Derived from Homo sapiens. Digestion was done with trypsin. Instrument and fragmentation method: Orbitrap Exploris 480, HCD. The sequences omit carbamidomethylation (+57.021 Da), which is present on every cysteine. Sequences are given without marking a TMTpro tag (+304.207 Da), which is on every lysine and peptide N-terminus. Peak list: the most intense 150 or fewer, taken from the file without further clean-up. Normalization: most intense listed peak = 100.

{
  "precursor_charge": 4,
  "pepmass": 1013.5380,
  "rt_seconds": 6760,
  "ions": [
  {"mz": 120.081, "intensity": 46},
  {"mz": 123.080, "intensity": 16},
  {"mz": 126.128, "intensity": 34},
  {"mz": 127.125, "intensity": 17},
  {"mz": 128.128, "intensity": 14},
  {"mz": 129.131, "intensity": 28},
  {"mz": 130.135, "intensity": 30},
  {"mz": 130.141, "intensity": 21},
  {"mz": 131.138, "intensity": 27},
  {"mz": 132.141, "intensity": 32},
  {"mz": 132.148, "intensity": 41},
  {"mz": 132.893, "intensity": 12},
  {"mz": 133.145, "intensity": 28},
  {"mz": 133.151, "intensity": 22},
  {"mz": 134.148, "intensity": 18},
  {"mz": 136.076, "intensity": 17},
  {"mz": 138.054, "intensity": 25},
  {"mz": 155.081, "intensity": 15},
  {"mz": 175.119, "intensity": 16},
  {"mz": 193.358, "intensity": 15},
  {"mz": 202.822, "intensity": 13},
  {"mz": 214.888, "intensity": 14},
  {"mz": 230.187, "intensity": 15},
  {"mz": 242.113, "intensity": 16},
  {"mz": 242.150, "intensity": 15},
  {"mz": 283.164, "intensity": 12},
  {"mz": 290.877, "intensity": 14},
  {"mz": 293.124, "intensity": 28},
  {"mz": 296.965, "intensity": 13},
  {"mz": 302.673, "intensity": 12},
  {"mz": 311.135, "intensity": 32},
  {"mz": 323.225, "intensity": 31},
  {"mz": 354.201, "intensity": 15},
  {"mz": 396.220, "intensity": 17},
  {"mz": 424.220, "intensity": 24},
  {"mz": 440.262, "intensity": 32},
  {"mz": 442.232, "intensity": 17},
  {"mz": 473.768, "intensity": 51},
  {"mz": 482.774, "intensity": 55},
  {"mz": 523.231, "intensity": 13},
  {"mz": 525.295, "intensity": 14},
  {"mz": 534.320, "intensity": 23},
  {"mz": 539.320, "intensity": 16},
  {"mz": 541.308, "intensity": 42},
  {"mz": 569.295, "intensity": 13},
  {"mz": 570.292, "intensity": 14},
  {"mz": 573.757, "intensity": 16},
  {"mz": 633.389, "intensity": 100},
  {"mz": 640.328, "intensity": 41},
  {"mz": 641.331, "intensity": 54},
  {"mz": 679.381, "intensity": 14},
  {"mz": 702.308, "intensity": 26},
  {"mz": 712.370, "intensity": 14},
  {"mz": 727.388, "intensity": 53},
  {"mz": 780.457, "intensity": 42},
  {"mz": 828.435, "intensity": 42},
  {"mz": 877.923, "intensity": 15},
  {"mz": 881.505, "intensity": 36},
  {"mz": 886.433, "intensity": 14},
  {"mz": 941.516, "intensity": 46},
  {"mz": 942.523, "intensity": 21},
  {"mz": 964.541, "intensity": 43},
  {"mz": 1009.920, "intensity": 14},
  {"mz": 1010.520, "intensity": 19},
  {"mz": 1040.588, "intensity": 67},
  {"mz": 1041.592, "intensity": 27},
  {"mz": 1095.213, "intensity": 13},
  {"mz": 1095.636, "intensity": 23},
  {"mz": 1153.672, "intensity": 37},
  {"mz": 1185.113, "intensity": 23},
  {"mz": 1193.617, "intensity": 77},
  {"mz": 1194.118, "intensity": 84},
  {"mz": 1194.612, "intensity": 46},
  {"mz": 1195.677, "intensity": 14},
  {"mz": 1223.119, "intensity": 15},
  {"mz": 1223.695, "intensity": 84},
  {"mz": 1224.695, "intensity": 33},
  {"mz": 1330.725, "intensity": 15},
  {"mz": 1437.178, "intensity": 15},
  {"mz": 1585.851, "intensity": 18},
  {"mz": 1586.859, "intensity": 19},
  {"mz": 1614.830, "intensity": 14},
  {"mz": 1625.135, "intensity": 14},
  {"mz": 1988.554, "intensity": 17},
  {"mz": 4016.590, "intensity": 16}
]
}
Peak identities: none
Match: not identified
Neutral mass: 4050.123 Da